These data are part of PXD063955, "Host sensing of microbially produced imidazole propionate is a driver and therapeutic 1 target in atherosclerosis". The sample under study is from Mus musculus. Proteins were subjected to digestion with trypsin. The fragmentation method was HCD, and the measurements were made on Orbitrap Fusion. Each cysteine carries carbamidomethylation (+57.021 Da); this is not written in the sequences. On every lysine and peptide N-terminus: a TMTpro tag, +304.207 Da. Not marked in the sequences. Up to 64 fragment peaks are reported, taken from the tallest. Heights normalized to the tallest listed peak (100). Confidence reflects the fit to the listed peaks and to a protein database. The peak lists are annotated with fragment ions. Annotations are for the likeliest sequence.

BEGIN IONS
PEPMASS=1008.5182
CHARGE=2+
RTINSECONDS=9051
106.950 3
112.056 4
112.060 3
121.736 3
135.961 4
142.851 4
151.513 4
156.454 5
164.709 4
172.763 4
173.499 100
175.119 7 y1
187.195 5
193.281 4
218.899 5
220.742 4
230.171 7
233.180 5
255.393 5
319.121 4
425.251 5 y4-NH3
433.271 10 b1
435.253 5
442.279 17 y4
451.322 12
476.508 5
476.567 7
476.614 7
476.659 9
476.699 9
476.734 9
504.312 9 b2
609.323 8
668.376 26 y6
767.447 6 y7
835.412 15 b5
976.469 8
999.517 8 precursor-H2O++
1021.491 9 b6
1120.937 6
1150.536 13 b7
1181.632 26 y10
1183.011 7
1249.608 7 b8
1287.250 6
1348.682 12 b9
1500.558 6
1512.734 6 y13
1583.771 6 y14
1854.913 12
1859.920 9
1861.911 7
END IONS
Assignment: QASEDWEVVPEPVAR
Est. probability: 99%
Mass error: -3.3 ppm; Observed mass: 2015.022 Da; Stretches of unproven order: S3-D5, P10-E11, P12-A14